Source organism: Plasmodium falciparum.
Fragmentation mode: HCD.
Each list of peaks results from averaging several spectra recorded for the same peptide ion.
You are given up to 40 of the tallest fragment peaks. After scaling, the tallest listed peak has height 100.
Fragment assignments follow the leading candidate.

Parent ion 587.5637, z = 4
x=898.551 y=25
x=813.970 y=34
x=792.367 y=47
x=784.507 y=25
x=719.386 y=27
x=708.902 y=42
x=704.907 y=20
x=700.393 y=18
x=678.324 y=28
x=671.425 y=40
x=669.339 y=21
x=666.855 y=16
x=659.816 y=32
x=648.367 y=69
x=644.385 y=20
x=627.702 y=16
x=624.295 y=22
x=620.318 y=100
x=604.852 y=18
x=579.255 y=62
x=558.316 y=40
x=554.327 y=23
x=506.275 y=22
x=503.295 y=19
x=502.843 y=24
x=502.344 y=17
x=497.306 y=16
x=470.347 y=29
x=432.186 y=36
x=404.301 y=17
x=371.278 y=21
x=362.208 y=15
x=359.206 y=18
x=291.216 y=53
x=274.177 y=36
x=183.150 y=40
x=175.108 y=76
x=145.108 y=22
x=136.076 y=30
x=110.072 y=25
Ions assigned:
- y9^2, 648.367
- b4, 579.255
- y1, 291.216
- b6, 792.367
- b3, 432.186
- b5, 678.324
- y7^2, 554.327
- intact tag, 145.108
- y10^2, 704.907
- y8^2, 604.852
- y6^2, 497.306
Match: [iTRAQ4plex]-GDDFVNFLSTNGEMLK[iTRAQ4plex]K[iTRAQ4plex]
Certainty: 0.99
PTMs: an iTRAQ 4-plex tag on the N-terminus, an iTRAQ 4-plex tag on K16 and an iTRAQ 4-plex tag on K17
Formula: C96[13C]9H167N24[15N]3O31S
Monoisotopic mass: 2346.2255 Da
Explained intensity: 31%